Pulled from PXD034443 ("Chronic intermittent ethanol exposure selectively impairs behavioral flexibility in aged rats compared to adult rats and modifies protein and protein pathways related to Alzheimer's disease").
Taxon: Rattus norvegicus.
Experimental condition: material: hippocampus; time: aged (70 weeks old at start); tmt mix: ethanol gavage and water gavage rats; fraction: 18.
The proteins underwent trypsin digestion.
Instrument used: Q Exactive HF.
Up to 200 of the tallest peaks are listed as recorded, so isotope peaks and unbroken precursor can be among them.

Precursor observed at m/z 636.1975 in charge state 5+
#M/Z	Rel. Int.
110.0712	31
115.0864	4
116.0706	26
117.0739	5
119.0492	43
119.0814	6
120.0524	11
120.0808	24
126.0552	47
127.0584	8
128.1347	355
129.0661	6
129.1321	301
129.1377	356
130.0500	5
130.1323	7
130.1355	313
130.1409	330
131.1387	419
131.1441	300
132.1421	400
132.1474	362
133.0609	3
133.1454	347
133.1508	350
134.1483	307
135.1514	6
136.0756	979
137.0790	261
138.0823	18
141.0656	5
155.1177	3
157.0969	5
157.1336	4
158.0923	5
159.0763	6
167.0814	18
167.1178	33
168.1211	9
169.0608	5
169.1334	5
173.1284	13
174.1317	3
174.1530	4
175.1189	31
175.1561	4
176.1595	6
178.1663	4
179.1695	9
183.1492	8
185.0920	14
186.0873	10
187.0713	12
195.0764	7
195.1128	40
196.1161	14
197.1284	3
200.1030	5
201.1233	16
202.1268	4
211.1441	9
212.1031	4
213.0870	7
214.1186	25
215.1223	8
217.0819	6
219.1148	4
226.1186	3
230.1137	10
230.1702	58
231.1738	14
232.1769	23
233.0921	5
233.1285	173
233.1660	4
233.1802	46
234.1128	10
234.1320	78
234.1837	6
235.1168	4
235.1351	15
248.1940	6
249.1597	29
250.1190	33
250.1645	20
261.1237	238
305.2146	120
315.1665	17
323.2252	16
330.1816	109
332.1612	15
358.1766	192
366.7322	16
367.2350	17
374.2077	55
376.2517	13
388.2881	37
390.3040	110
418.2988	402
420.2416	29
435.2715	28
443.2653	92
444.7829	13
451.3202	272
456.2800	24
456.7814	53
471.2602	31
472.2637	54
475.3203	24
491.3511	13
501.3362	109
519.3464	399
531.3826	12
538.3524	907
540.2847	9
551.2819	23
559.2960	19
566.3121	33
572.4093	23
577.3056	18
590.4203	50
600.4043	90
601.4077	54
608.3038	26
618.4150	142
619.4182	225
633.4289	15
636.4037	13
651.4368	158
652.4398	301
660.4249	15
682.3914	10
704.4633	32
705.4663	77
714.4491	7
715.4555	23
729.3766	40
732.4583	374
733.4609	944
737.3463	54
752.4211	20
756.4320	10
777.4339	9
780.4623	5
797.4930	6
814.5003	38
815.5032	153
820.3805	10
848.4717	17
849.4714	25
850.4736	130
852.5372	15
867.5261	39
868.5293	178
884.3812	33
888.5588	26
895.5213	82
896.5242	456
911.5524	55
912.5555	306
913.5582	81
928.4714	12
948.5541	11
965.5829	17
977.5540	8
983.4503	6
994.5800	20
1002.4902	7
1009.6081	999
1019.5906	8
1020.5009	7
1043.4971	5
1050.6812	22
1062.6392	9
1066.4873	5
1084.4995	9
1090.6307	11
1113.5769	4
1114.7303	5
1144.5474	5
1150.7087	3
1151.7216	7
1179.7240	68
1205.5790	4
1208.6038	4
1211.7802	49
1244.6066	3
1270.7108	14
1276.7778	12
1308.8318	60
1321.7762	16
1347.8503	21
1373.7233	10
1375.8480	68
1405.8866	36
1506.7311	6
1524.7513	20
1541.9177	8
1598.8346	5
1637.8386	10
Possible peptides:
#1 [+304.2071]-ALEK[+304.2071]EPVPSVLPPPLIPPSK[+304.2071]R	90%
Chemical formula: C130[13C]21H253N29[15N]6O37; Calculated mass: 3175.9518 Da; Intensity explained: 29%; Bond coverage: 12 of 20; Protein match: Epidermal growth factor receptor substrate 15-like 1 (Eps15l1, A0A8I6A726); Location: 194-214; Observed mass: 3175.951 Da; Order taken from the database: L2-K4, P8-S9, V10-L11, P17-K20
Marked peaks: 128.1347: reporter ion, 129.1321: reporter ion, 129.1377: reporter ion, 130.1323: reporter ion, 130.1355: reporter ion, 130.1409: reporter ion, 131.1387: reporter ion, 131.1441: reporter ion, 132.1421: reporter ion, 132.1474: reporter ion, 133.1454: reporter ion, 133.1508: reporter ion, 134.1483: reporter ion, 135.1514: reporter ion, 158.0923: y1-NH3+, 175.1189: y1+, 305.2146: intact tag, 376.2517: b1+, 444.7829: y5++, 780.4623: b9++, 888.5588: y5+, 1050.6812: b4+, 1114.7303: y7+, 1151.7216: a5+, 1179.7240: b5+, 1211.7802: y8+, 1276.7778: b6+, 1308.8318: y9+, 1347.8503: a7+, 1375.8480: b7+, 1405.8866: y10+, 1541.9177: b9-H2O+
Probable second peptide in the scan: [+304.2071]-ITVNYPPYISK[+304.2071] [z=3] - 451.3202: y1+, 519.3464: b2+, 538.3524: y2+, 618.4150: b3+, 651.4368: y3+, 732.4583: b4+, 814.5003: y4+, 895.5213: b5+, 911.5524: y5+